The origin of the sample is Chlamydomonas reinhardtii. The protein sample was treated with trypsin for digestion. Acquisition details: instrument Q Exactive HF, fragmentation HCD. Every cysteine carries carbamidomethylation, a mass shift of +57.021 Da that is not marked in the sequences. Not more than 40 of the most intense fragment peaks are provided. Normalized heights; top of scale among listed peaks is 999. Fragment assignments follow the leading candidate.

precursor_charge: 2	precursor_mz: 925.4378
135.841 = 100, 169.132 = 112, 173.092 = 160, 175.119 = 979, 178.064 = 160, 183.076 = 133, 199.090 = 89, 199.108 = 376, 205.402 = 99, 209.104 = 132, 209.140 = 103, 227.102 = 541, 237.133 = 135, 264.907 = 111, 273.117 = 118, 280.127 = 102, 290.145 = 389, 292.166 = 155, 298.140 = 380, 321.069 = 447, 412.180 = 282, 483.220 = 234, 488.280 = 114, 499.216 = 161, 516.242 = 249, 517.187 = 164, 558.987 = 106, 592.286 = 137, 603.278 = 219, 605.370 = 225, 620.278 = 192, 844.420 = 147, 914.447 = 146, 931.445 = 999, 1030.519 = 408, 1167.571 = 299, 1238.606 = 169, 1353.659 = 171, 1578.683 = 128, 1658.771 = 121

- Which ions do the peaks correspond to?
  175.119  y1 +R
290.145  y2 +D
516.242  y4 +PE
603.278  y5 +S
844.420  y7 +QL
931.445  y8 +S
1030.519  y9 +V
1167.571  y10 +H
1238.606  y11 +A
298.140  b3 +EAP
273.117  y2-NH3
499.216  y4-NH3
183.076  b2-H2O
280.127  b3-H2O
173.092  a2
199.108  PE-CO internal
209.104  AH internal
209.140  HV-CO internal
227.102  PE internal
237.133  HV internal
412.180  PEAN internal
483.220  PEANA internal
620.278  PEANAH internal

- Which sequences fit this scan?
    EAPEANAHVSQLSPEDR (99%)

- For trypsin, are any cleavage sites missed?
  Zero.

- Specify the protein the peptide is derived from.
  Uncharacterized protein (CHLRE_09g393954v5, A8J098), residues 162 to 178.

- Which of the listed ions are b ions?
  b3.